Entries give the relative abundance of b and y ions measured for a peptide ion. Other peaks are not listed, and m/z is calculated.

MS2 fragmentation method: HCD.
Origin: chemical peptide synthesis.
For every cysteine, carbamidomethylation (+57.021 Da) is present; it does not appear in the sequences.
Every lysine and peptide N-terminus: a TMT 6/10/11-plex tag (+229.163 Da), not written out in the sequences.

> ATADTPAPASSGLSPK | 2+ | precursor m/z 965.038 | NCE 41
301.207 28 b1
376.276 23 y1
402.255 24 b2
473.328 83 y2
560.361 25 y3
588.319 100 b4
673.445 4 y4
689.367 25 b5
730.466 7 y5
786.419 6 b6
817.498 6 y6
857.457 16 b7
904.530 5 y7
975.567 2 y8
1025.547 2 b9
1072.620 10 y9
1143.657 1 y10
1240.710 3 y11
1256.632 2 b12
1341.758 2 y12

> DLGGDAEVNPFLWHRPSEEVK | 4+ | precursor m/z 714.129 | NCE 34
345.197 4 b1
376.276 11 y1
458.281 5 b2
459.261 3 y6(2+)
466.256 2 y9(3+)
475.344 5 y2
503.951 2 y10(3+)
515.303 5 b3
537.311 7 y7(2+)
552.974 3 y11(3+)
572.324 6 b4
585.324 31 y12(3+)
604.387 3 y3
605.841 28 y8(2+)
623.339 7 y13(3+)
656.362 3 y14(3+)
687.351 47 b5
698.880 53 y9(2+)
699.376 34 y15(3+)
733.429 2 y4
755.422 48 y10(2+)
758.388 37 b6
761.397 4 y17(3+)
828.957 21 y11(2+)
877.483 100 y12(2+)
887.431 81 b7
917.514 12 y6
934.504 34 y13(2+)
984.039 6 y14(2+)
986.499 15 b8
1100.542 17 b9

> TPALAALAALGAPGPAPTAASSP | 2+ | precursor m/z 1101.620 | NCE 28
203.103 1 y2
331.218 3 b1
612.392 3 b4
630.309 13 y7
683.429 4 b5
754.466 6 b6
798.399 3 y9
855.421 2 y10
867.550 11 b7
938.587 19 b8
952.473 80 y11
1009.624 26 b9
1023.511 4 y12
1080.532 8 y13
1122.708 31 b10
1179.730 28 b11
1193.616 1 y14
1250.767 100 b12
1264.653 1 y15
1404.841 4 b14
1572.931 5 b16

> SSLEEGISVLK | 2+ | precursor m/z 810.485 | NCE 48
317.202 69 b1
376.276 55 y1
404.234 100 b2
517.318 46 b3
588.428 8 y3
646.361 58 b4
675.460 14 y4
775.404 35 b5
788.544 2 y5
832.425 59 b6
845.566 3 y6
945.509 16 b7
974.608 2 y7
1032.541 9 b8

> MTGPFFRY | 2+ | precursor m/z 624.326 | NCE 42
182.081 13 y1
338.182 6 y2
361.211 28 b1
462.258 20 b2
485.251 4 y3
519.280 100 b3
533.789 6 b7(2+)
616.333 10 b4
632.319 3 y4
729.372 7 y5
763.401 57 b5
786.393 13 y6
887.441 19 y7
910.469 14 b6